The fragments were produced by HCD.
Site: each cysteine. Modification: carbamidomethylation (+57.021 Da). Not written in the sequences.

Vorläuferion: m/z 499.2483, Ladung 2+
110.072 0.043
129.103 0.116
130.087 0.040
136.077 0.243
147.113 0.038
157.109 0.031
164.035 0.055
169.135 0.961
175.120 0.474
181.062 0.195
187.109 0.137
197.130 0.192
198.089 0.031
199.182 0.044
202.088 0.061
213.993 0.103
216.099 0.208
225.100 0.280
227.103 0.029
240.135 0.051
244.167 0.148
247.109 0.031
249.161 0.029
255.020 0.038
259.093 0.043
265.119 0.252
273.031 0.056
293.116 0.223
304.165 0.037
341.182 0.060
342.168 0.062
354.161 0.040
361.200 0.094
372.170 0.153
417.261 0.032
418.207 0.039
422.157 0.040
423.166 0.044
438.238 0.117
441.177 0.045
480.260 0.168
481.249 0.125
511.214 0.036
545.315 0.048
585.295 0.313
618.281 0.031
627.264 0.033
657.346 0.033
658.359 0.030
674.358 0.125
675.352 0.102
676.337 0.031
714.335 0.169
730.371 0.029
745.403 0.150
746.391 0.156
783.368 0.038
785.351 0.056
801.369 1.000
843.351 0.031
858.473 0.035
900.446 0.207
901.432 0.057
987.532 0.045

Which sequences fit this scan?
PVSESHWR
Confidence in the match: 99%
Other candidates: none

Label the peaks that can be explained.
175.120 y(1); 361.200 y(2); 585.295 y(4); 714.335 y(5); 801.369 y(6); 900.446 y(7); 197.130 b(2); 157.109 y(1)-H2O; 783.368 y(6)-H2O; 169.135 a(2); 187.109 internal-VS; 225.100 internal-SH; 441.177 internal-SESH; 110.072 imm H

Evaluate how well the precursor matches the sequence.
The theoretical m/z is 499.2461, which gives an error of +4.3 ppm.

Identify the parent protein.
NBAS subunit of NRZ tethering complex (NBAS, A2RRP1), residues 1089 to 1096.